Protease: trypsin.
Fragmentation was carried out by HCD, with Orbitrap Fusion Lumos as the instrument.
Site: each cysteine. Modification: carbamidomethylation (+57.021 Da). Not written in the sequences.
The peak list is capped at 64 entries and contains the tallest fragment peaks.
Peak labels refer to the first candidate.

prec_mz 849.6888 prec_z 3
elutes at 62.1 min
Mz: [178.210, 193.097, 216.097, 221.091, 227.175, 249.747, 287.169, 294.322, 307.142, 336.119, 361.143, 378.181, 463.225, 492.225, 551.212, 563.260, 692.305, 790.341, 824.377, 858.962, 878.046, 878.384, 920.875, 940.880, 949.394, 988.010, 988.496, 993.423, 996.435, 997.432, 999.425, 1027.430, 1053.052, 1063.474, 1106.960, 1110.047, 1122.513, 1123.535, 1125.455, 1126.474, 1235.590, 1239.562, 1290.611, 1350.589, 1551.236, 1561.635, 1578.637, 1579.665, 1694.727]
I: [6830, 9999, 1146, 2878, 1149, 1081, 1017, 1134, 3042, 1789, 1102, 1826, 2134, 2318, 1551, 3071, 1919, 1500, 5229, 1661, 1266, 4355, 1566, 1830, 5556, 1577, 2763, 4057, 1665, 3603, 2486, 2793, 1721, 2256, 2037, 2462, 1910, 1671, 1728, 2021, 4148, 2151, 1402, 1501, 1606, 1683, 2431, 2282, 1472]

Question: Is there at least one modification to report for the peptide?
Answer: Yes, it bears a diglycine remnant of ubiquitin on K15.

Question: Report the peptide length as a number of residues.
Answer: Its length is 23 residues.

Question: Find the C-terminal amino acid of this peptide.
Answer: K = lysine.

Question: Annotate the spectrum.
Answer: 193.097: a2; 216.097: internal-SAG; 221.091: b2; 307.142: y2; 336.119: b3; 378.181: y3; 492.225: y4; 551.212: b6; 563.260: y5; 692.305: y6; 878.384: y7; 920.875: y15^2; 940.880: y16-NH3^2; 949.394: y16^2; 993.423: y8; 1027.430: y18^2; 1350.589: y10; 1561.635: y13-NH3; 1578.637: y13

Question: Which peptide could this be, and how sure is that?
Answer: {"GYDSAGVGFDGGNDK[GG]DWEANACK": 0.99}